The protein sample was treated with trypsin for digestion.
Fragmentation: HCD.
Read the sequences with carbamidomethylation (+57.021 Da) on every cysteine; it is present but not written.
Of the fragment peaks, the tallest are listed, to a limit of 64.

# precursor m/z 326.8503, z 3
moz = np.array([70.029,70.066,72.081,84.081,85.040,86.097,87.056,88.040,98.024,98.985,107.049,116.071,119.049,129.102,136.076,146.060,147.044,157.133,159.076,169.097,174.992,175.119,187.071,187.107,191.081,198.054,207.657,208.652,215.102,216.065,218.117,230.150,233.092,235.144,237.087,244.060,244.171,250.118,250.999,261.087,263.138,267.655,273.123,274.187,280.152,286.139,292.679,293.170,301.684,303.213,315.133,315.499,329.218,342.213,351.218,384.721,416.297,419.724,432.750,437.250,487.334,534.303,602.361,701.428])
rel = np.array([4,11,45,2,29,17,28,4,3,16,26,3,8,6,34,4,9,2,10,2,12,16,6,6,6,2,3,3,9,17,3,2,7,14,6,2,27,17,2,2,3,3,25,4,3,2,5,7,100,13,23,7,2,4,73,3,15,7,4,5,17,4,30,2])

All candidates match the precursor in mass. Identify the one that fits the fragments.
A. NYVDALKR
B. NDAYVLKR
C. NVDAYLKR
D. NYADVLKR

Candidate A: NYVDALKR.

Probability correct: 99%
Assignments:
- 72.081: immonium V
- 84.081: immonium K-NH3
- 86.097: immonium L/I
- 87.056: a1
- 88.040: immonium D
- 136.076: immonium Y
- 159.076: internal DA-CO
- 175.119: y1
- 187.071: internal DA
- 187.107: internal VD-CO
- 208.652: y3++
- 215.102: internal VD
- 235.144: internal YV-CO
- 244.171: y4++
- 250.118: a2
- 261.087: b2-NH3
- 263.138: internal YV
- 286.139: internal VDA
- 292.679: y5-H2O++
- 293.170: y5-NH3++
- 301.684: y5++
- 303.213: y2
- 342.213: y6-H2O++
- 351.218: y6++
- 416.297: y3
- 432.750: y7++
- 487.334: y4
- 602.361: y5
- 701.428: y6